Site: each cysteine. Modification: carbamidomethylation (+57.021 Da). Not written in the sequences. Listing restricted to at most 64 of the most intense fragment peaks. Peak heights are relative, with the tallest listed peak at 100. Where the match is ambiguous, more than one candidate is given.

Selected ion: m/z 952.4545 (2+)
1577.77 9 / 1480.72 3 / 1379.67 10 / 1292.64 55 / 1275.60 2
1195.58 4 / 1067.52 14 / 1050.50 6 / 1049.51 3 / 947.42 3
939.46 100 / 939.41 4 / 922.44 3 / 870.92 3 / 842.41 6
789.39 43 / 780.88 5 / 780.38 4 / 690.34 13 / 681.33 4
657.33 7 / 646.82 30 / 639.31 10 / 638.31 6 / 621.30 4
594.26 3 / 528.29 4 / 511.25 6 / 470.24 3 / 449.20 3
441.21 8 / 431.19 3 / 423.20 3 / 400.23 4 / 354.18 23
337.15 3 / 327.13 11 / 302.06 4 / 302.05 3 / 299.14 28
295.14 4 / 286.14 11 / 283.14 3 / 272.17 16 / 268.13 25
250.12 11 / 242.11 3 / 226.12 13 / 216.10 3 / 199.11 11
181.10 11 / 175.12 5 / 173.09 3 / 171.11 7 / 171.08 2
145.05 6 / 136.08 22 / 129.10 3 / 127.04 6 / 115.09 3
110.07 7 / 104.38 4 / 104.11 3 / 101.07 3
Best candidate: YYPTSPQQPGQEQQPR
Confidence: 0.99
Chemical formula: C83H122N24O28 | Error: +4.4 ppm | Share of listed intensity explained: 87% | Cleavages seen: 14 of 15 | Observed mass: 1902.894 Da
What each peak is:
1577.77 9 [y14] / 1480.72 3 [y13] / 1379.67 10 [y12] / 1292.64 55 [y11] / 1275.60 2 [y11-NH3]
1195.58 4 [y10] / 1067.52 14 [y9] / 1050.50 6 [y9-NH3] / 1049.51 3 [y9-H2O] / 947.42 3 [b8-H2O]
939.46 100 [y8] / 939.41 4 [n/a] / 922.44 3 [y8-NH3] / 870.92 3 [y15++] / 842.41 6 [y7]
789.39 43 [y14++] / 780.88 5 [y14-NH3++] / 780.38 4 [y14-H2O++] / 690.34 13 [y12++] / 681.33 4 [y12-H2O++]
657.33 7 [y5] / 646.82 30 [y11++] / 639.31 10 [internal-PTSPQQ] / 638.31 6 [y11-NH3++] / 621.30 4 [n/a]
594.26 3 [b5-H2O] / 528.29 4 [y4] / 511.25 6 [internal-PTSPQ] / 470.24 3 [y8++] / 449.20 3 [internal-YPTS]
441.21 8 [internal-SPQQ] / 431.19 3 [n/a] / 423.20 3 [n/a] / 400.23 4 [y3] / 354.18 23 [internal-PQQ]
337.15 3 [n/a] / 327.13 11 [b2] / 302.06 4 [n/a] / 302.05 3 [n/a] / 299.14 28 [a2]
295.14 4 [n/a] / 286.14 11 [internal-PTS] / 283.14 3 [internal-QPG] / 272.17 16 [y2] / 268.13 25 [internal-PTS-H2O]
250.12 11 [n/a] / 242.11 3 [n/a] / 226.12 13 [internal-PQ] / 216.10 3 [n/a] / 199.11 11 [internal-PT]
181.10 11 [internal-PT-H2O] / 175.12 5 [y1] / 173.09 3 [n/a] / 171.11 7 [internal-PT-CO] / 171.08 2 [n/a]
145.05 6 [n/a] / 136.08 22 [imm. Y] / 129.10 3 [n/a] / 127.04 6 [n/a] / 115.09 3 [n/a]
110.07 7 [n/a] / 104.38 4 [n/a] / 104.11 3 [n/a] / 101.07 3 [imm. Q]

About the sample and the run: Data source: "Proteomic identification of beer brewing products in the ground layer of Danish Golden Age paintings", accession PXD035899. Palaeoproteomic analysis of the ground layer of canvas paintings from the Danish Golden Age, to identify the protein-based materials used. Samples from ten paintings were digested and measured by LC-MS/MS alongside laboratory blanks, and the data were also processed with a metabolomics workflow. The digest was prepared with trypsin. Instrument: Q Exactive HF; fragmentation: HCD.